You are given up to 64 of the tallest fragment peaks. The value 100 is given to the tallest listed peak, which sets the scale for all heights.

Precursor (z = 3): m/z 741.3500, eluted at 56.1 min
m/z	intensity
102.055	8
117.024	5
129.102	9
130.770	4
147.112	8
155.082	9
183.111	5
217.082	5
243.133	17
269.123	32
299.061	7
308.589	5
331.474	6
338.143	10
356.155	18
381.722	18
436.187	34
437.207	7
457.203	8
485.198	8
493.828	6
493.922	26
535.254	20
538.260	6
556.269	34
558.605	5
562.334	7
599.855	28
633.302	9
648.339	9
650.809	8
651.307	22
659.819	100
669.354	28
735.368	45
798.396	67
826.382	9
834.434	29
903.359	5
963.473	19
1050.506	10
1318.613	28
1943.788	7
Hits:
1. [Acetyl]-M[Oxidation]TANSVLEPGNSEVSLVC[Carbamidomethyl]EK	0.90
Formula: C91H152N24O36S2; Calculated monoisotopic mass: 2221.0243 Da; Explained intensity: 58%; Neutral mass: 2221.028 Da; Residues whose order the peaks leave open: M1-E8, P9-N11, C18-E19
Fragment ions:
- 102.06: immonium E
- 129.10: y1-H2O
- 147.11: y1
- 155.08: int. PG
- 217.08: int. SE
- 243.13: int. LE
- 269.12: int. PGN
- 356.16: int. PGNS
- 436.19: y3
- 485.20: int. PGNSE
- 535.25: y4
- 648.34: y5
- 650.81: y12-H2O^2+
- 651.31: y12-NH3^2+
- 659.82: y12^2+
- 735.37: y6
- 834.43: y7
- 963.47: y8
- 1050.51: y9
- 1318.61: y12

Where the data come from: Organism of origin: Homo sapiens. The study asks which proteins released by acute myeloid leukemia blasts, either as soluble secreted factors or in extracellular vesicles such as exosomes, might mediate apoptosis resistance as measured by the Anti-Apoptotic Index. This part holds 10 runs in two series (A and B, five each). Secretome and extracellular vesicle proteins from AML blast cultures were analysed by LC-MS/MS on a Q Exactive. The proteins underwent trypsin digestion. Frag. method: HCD.